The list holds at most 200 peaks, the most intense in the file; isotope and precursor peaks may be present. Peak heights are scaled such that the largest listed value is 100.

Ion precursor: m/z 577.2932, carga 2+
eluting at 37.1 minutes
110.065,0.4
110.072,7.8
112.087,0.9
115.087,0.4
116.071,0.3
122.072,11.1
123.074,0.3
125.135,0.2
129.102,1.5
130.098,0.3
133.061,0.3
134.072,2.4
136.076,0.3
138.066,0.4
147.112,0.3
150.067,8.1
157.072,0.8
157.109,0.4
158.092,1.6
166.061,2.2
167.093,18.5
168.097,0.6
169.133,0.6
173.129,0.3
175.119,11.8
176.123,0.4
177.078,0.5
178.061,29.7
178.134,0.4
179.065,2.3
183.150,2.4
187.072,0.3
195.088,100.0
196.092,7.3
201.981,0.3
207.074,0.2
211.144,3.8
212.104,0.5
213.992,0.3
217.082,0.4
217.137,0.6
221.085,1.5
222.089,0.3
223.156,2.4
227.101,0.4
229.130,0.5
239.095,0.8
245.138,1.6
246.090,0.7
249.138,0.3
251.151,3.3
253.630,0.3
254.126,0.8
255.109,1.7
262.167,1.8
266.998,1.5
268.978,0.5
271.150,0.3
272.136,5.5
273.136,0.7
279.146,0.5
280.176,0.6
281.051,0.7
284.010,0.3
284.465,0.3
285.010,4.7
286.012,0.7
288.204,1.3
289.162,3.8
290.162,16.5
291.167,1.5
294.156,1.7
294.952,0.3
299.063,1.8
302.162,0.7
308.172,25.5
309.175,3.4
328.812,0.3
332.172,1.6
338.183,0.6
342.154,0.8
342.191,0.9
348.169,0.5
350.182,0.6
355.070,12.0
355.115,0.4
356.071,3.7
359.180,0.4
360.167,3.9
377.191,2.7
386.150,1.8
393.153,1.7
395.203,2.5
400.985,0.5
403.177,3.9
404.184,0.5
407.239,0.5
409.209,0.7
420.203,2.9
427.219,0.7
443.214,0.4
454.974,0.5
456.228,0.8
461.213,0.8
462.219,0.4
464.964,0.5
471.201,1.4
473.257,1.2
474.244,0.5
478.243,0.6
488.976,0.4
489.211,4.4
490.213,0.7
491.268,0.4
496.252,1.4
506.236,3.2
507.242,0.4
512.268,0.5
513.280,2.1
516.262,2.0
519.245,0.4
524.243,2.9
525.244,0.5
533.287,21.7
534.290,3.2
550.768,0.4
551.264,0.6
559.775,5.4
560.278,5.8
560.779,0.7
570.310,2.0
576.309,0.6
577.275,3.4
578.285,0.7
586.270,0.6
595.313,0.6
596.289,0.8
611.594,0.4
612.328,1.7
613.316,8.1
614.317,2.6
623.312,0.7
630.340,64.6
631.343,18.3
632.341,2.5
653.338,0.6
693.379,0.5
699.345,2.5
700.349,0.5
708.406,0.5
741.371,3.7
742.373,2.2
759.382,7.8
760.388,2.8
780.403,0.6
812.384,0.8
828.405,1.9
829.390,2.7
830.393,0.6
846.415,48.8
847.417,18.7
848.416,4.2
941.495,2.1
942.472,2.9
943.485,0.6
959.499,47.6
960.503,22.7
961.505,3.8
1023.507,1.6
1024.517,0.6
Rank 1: GHLSEPLMNR
Confidence in the match: near certain, 99%
Mods: none | Molecular formula: C48H80N16O15S | Calculated mass: 1152.5710 Da | Matched intensity: 76% | Protein match: FAST kinase domain-containing protein 4 (TBRG4, Q969Z0) | Protein positions: 232-241 | Species: Homo sapiens | Order taken from the database: G1-H2
Matched peaks: 175.119 is y1 +R, 289.162 is y2 +N, 420.203 is y3 +M, 533.287 is y4 +L, 630.340 is y5 +P, 759.382 is y6 +E, 846.415 is y7 +S, 959.499 is y8 +L, 195.088 is b2 +GH, 308.172 is b3 +L, 395.203 is b4 +S, 524.243 is b5 +E, 157.109 is y1-H2O, 158.092 is y1-NH3, 271.150 is y2-H2O, 272.136 is y2-NH3, 403.177 is y3-NH3, 516.262 is y4-NH3, 613.316 is y5-NH3, 741.371 is y6-H2O, 828.405 is y7-H2O, 829.390 is y7-NH3, 941.495 is y8-H2O, 942.472 is y8-NH3, 177.078 is b2-H2O, 290.162 is b3-H2O, 377.191 is b4-H2O, 506.236 is b5-H2O, 167.093 is a2, 280.176 is a3, 496.252 is a5, 183.150 is internal PL-CO, 211.144 is internal PL, 217.082 is internal SE, 223.156 is internal HL-CO, 227.101 is internal EP, 246.090 is internal MN, 251.151 is internal HL, 338.183 is internal HLS, 427.219 is internal LSEP, 456.228 is internal PLMN, 110.072 is immonium H, 112.087 is immonium R-NH3, 168.097 is a2 M+1, 176.123 is y1 M+1, 196.092 is b2 M+1, 273.136 is y2-NH3 M+1, 291.167 is b3-H2O M+1, 309.175 is b3 M+1, 404.184 is y3-NH3 M+1, 507.242 is b5-H2O M+1, 525.244 is b5 M+1, 534.290 is y4 M+1, 614.317 is y5-NH3 M+1, 631.343 is y5 M+1, 632.341 is y5 M+2, 742.373 is y6-H2O M+1, 760.388 is y6 M+1, 830.393 is y7-NH3 M+1, 847.417 is y7 M+1, 848.416 is y7 M+2, 960.503 is y8 M+1, 961.505 is y8 M+2

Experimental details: Origin (species): Homo sapiens. For these spectra the fragmentation method was HCD.